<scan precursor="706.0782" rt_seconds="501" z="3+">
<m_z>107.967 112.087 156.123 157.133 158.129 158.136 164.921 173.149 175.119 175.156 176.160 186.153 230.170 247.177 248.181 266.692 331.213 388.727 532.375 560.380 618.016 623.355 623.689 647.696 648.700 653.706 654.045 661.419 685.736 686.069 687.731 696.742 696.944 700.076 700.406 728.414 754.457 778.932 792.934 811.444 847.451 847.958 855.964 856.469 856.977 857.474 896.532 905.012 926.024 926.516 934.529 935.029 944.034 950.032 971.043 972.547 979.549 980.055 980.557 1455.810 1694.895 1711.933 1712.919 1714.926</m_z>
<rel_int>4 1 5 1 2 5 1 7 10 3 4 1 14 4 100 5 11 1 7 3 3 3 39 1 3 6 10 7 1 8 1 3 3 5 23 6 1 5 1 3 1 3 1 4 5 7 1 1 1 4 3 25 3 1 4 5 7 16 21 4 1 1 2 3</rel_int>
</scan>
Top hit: (tmt)-WQGVALLPFVDEK(tmt)R (30%); or another sequence or form (70%)
Neutral mass: 2115.213 Da
Fragment ions:
175.12 → y(1)
532.38 → y(2)
266.69 → y(2)(2+)
661.42 → y(3)
331.21 → y(3)(2+)
388.73 → y(4)(2+)
1455.81 → b(11)
700.08 → p-H2O(3+)
112.09 → R-NH3 immonium
230.17 → whole tag

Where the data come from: This one is from Eriocheir sinensis. The sample: material: androgenic gland. Proteolysis: trypsin. Instrument: Q Exactive HF, HCD.